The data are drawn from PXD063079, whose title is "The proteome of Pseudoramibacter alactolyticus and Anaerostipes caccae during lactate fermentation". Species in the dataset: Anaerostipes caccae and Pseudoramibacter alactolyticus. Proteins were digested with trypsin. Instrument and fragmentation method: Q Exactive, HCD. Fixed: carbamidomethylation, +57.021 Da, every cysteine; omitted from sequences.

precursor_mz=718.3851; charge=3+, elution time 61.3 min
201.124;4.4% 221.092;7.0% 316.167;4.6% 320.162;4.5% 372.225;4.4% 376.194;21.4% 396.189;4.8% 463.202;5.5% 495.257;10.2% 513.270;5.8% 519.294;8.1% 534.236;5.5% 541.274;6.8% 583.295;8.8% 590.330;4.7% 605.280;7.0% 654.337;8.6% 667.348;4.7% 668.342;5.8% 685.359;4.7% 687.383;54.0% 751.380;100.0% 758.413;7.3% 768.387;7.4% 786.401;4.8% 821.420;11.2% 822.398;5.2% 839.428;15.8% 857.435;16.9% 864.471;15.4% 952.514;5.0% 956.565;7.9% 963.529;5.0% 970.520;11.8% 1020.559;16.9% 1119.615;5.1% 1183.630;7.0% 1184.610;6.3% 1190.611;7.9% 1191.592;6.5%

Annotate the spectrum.
583.295 = y5, 654.337 = y6, 751.380 = y7, 376.194 = y7(2+), 864.471 = y8, 963.529 = y9, 1020.559 = y10, 1183.630 = y11, 513.270 = b5, 685.359 = b7, 786.401 = b8, 857.435 = b9, 970.520 = b10, 1190.611 = b12, 201.124 = y2-NH3, 372.225 = y4-CH4SO, 519.294 = y5-CH4SO, 590.330 = y6-CH4SO, 687.383 = y7-CH4SO, 956.565 = y10-CH4SO, 396.189 = b4-H2O, 495.257 = b5-H2O, 667.348 = b7-H2O, 768.387 = b8-H2O, 839.428 = b9-H2O, 952.514 = b10-H2O, 758.413 = a8, 221.092 = internal-YG, 316.167 = internal-PAF, 320.162 = internal-YGV, 463.202 = internal-PAFM[+15.9949], 605.280 = internal-PAFM[+15.9949]AA

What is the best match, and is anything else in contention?
EGINVTATAIYGVIPAFM[+15.9949]AAK
Conf.: 99%

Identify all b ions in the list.
b5, b7, b8, b9, b10 and b12.

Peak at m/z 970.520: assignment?
The m/z 970.520 peak is b10, meaning the first 10 residues (EGINVTATAI), charge 1+.

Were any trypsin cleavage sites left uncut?
None.

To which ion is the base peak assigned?
You are looking at y7 at m/z 751.380, which corresponds to the last 7 residues (PAFMAAK), charge 1+.